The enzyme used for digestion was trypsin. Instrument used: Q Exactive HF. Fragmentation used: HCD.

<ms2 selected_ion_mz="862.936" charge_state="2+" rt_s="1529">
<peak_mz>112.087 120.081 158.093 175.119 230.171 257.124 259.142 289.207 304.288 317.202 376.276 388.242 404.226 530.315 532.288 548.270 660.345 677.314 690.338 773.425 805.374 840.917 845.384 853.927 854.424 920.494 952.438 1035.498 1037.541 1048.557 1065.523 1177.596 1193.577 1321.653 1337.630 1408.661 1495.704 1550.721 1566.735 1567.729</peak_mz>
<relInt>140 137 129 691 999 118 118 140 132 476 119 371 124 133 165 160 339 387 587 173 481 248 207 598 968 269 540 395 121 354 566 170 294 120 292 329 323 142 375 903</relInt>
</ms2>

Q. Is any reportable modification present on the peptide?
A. Yes, the peptide has a TMT 6/10/11-plex tag on the N-terminus and carbamidomethylation on C3.

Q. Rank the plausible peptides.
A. (+229.16)-SAC(+57.02)EQFIQQQTR
Reliability: near certain

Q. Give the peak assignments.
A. y1 = 175.12; y3 = 404.23; y4 = 532.29; y5 = 660.35; y6 = 773.43; y7 = 920.49; y8 = 1048.56; y9 = 1177.60; y10 = 1337.63; y11 = 1408.66; b1 = 317.20; b2 = 388.24; b3 = 548.27; b4 = 677.31; b5 = 805.37; b6 = 952.44; b7 = 1065.52; b8 = 1193.58; b9 = 1321.65; y1-NH3 = 158.09; y2-NH3 = 259.14; a1 = 289.21; precursor-H2O++ = 853.93; precursor-NH3++ = 854.42; internal-QQ = 257.12; immonium R-NH3 = 112.09; immonium F = 120.08; tag ion = 230.17

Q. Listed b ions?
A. b1, b2, b3, b4, b5, b6, b7, b8 and b9.

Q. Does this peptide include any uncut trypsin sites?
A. None present.

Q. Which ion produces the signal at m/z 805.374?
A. That peak, m/z 805.374, is b5: the first 5 residues (SACEQ), charge 1+.

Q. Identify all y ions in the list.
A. y1, y3, y4, y5, y6, y7, y8, y9, y10 and y11.